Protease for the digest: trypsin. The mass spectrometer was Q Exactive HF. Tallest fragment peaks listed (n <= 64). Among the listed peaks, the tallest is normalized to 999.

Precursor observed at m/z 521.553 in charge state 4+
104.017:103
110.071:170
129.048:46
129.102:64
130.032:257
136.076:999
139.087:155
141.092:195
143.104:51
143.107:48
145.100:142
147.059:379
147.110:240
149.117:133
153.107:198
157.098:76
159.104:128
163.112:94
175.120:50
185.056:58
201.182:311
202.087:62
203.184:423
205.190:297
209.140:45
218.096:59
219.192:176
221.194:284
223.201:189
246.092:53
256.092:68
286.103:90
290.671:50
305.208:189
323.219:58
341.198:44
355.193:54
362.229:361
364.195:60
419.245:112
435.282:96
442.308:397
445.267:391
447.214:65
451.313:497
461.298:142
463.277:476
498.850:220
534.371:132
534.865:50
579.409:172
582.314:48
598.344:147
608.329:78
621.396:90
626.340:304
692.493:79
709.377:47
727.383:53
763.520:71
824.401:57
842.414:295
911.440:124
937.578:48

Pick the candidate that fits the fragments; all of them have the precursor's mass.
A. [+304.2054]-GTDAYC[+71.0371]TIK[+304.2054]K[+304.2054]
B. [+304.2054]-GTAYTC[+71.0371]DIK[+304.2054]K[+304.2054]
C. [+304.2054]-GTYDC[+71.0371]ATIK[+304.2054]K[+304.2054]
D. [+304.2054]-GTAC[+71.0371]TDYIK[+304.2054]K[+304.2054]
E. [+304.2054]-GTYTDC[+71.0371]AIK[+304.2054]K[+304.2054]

E
The counts of b and y ions that match are 5 for A, 5 for B, 6 for C, 5 for D and 10 for E.

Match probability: 90%
Ions assigned:
136.08  imm. Y
451.31  y1
463.28  b2
442.31  y2^2
445.27  b2-18
362.23  b1
626.34  b3
842.41  b5
498.85  y3^2
305.21  whole tag
598.34  a3
534.37  y4^2
435.28  a2
621.40  y5^2
608.33  b3-18
824.40  b5-18
727.38  b4
709.38  b4-18